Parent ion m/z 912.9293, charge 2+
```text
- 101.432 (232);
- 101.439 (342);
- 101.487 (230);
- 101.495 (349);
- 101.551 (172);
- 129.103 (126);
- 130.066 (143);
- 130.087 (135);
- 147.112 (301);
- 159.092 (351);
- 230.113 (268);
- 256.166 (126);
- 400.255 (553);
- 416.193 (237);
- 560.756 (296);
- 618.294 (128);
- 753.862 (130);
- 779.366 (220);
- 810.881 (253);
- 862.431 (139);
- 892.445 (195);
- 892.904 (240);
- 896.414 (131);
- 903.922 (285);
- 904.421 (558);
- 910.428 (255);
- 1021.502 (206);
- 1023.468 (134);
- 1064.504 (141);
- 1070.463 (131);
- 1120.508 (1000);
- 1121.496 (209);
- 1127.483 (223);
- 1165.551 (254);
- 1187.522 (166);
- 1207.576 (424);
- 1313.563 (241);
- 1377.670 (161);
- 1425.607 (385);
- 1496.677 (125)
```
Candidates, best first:
1. GFNEGLWEIENNPGVK and a sodium ion in place of a proton (+21.982 Da), position not fixed by the fragments (prob. 90%)
Protein's organism: Rattus norvegicus | Neutral mass: 1823.844 Da
Fragment annotation: 129.10 y1-H2O, 130.09 y1-NH3, 147.11 y1, 159.09 Imm-W, 400.26 y4, 618.29 b6, 753.86 y13^2, 779.37 y7, 810.88 y14^2, 892.45 y8, 903.92 precursor-H2O^2, 904.42 precursor-NH3^2, 1021.50 y9, 1207.58 y10, 1377.67 y12, 1425.61 b12

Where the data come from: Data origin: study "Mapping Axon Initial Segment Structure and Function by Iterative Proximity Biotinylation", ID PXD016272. Sample species: Rattus norvegicus. Proteolysis: trypsin. Fragmented using HCD.